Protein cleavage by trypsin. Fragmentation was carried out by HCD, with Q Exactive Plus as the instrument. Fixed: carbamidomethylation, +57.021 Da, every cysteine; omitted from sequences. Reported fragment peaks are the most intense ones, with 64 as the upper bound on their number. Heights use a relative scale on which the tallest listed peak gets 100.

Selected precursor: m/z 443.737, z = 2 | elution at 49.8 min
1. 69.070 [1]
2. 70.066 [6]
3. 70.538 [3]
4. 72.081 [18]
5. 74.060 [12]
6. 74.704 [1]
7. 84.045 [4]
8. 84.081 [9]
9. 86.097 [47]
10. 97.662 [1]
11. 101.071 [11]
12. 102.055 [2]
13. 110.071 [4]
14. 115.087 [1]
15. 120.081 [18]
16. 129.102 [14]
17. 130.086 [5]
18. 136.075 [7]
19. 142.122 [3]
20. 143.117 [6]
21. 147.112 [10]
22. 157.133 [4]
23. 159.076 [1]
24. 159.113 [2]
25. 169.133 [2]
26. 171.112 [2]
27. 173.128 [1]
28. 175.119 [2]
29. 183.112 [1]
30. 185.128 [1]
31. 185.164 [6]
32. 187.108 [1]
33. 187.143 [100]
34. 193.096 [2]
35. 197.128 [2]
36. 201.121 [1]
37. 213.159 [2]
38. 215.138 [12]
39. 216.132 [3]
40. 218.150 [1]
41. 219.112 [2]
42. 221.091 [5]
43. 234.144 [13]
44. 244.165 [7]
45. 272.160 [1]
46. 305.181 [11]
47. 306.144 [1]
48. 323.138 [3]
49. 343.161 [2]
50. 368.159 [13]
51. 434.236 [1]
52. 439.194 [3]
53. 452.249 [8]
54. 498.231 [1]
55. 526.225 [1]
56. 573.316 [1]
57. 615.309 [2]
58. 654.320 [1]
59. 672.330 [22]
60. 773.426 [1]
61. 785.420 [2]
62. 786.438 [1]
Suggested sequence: TLGYFASK - 99%
Modified residues: none
Chemical formula: C42H63N9O12
Intensity explained: 79%
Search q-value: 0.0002
Annotation: 74.060 a1; 84.081 imm K-NH3; 86.097 imm L/I; 120.081 imm F; 129.102 y1-H2O; 130.086 y1-NH3; 136.075 imm Y; 143.117 internal LG-CO; 147.112 y1; 159.076 internal AS; 171.112 internal LG; 187.143 a2; 193.096 internal GY-CO; 197.128 b2-H2O; 215.138 b2; 216.132 y2-H2O; 219.112 internal FA; 221.091 internal GY; 234.144 y2; 244.165 a3; 272.160 b3; 305.181 y3; 306.144 internal FAS; 368.159 internal GYF; 434.236 y4-H2O; 439.194 internal GYFA; 452.249 y4; 615.309 y5; 654.320 y6-H2O; 672.330 y6; 785.420 y7